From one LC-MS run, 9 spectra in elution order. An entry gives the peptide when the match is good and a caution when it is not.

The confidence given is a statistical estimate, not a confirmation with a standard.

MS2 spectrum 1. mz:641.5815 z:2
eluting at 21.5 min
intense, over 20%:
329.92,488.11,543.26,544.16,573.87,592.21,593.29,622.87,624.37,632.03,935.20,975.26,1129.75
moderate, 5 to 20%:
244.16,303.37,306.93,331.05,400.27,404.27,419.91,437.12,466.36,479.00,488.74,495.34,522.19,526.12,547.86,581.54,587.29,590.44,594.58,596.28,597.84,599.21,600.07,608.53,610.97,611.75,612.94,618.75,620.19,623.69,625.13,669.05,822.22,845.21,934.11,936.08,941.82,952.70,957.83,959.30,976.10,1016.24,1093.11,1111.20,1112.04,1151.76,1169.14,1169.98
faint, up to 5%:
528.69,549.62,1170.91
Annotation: nothing assigned
Assignment: no confident match

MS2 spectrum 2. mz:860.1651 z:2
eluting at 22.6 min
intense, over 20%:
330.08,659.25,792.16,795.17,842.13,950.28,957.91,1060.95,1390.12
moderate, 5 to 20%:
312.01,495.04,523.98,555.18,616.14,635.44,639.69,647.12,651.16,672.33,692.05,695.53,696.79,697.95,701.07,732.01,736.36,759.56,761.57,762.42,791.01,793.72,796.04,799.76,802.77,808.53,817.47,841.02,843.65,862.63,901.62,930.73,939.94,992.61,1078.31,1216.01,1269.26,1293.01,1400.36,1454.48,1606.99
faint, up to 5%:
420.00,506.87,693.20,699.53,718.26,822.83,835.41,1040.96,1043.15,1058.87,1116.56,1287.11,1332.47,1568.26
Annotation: nothing assigned
Assignment: none found

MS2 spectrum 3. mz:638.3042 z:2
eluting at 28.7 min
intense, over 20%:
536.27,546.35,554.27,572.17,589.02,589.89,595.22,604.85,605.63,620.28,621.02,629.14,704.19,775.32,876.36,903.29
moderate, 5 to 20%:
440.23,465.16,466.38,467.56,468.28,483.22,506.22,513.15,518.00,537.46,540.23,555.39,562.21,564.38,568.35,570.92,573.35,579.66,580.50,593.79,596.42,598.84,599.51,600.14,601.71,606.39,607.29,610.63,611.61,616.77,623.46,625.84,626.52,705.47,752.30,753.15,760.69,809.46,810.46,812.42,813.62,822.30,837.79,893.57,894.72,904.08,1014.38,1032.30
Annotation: y4 at 440.23 | b5-H2O at 483.22 | b6-H2O at 554.27 | b6-H2O isotope at 555.39 | b6 at 572.17 | b6 isotope at 573.35 | parent-H3PO4²⁺ at 589.02 | parent-H2O²⁺ at 629.14 | y6 at 704.19 | y7 at 775.32 | y8 at 876.36 | b10-H2O at 1014.38 | b10 at 1032.30
Assignment: EAAQTAPS(ph)PVPK
P(correct): 0.90
Alternatives: n/a
Elemental formula: C52H87N14O21P
Monoisotopic mass: 1274.5908 Da
Intensity explained: 31%
Taxon: Mus musculus

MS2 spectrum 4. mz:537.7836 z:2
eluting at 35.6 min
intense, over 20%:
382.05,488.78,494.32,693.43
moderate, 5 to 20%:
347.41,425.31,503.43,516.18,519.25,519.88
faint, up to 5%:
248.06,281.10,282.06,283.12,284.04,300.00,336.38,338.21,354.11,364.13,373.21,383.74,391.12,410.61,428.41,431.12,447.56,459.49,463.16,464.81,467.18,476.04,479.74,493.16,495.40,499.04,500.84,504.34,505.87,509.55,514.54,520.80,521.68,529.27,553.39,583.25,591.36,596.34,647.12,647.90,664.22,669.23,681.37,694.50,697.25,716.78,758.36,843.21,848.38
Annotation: nothing assigned
Assignment: none found

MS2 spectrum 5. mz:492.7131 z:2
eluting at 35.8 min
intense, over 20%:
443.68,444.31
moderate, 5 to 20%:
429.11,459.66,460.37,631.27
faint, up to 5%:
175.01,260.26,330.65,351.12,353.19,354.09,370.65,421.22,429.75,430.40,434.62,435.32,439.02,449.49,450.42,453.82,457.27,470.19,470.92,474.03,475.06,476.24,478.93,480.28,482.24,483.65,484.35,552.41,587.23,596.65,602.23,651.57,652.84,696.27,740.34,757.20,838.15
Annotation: parent-H3PO4²⁺ at 443.68 | parent-H2O²⁺ at 483.65 | y5 at 631.27 | b6-H3PO4 at 740.34 | b6 at 838.15
Assignment: S(ph)WDQQIK
P(correct): 0.40
Alternatives: n/a

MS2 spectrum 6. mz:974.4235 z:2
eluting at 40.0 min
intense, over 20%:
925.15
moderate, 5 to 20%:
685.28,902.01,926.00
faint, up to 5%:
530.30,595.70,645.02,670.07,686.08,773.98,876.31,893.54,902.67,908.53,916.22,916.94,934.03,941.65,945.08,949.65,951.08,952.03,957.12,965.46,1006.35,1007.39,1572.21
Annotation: y13²⁺ at 685.28 | parent-H3PO4²⁺ at 925.15
Assignment: T(ph)QRINGEKS(ph)EGAAAAER
P(correct): 0.40
Alternatives: n/a

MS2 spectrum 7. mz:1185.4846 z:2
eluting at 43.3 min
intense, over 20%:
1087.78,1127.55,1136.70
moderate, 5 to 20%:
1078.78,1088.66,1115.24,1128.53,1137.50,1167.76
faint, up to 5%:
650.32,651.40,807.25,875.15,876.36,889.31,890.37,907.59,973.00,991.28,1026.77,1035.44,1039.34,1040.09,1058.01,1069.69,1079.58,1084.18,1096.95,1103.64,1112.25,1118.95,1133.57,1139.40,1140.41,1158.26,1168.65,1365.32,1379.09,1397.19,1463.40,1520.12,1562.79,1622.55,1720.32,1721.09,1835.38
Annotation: nothing assigned
Assignment: unknown

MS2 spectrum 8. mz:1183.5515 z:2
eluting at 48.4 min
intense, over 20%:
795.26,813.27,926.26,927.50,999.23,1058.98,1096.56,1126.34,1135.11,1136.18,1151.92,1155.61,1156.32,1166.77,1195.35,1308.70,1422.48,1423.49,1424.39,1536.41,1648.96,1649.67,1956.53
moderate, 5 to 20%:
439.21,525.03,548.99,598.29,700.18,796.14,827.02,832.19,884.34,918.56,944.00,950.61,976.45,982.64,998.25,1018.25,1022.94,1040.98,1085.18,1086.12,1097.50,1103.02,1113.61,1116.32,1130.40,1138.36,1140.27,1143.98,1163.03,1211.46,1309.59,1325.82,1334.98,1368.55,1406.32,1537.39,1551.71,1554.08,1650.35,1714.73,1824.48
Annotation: y10-H3PO4²⁺ at 548.99 | b7-H2O at 700.18 | y6-H2O at 795.26 | y6 at 813.27 | y7 at 884.34 | y8 at 998.25 | y10-H3PO4 at 1096.56 | y20²⁺ at 1140.27 | b11-NH3 at 1155.61 | y11 at 1308.70 | y11 isotope at 1309.59 | b13 at 1368.55 | y12 at 1422.48 | y14 at 1648.96
Assignment: SASAC(cam)QILINNPVNAC(cam)ELS(ph)PK
P(correct): 0.98
Alternatives: n/a
Elemental formula: C95H161N28O36PS2
Monoisotopic mass: 2365.0807 Da
Intensity explained: 22%
Taxon: Mus musculus

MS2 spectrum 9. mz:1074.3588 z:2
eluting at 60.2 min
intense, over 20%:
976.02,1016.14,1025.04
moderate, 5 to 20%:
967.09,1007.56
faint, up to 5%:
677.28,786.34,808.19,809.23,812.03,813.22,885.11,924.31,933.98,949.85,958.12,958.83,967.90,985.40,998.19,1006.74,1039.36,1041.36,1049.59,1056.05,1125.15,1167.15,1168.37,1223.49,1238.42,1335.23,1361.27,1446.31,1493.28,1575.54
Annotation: nothing assigned
Assignment: no peptide assigned

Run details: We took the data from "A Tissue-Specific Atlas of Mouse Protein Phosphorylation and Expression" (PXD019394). organism=Mus musculus. Recorded for this sample: run type: fraction series; material: testis; extract: phosphopeptides, SCX-IMAC enrichment; fraction: 4. Digestion of the proteins employed trypsin. These are CID spectra acquired on LTQ Orbitrap. MS2 resolution: low (0.5 m/z tolerance).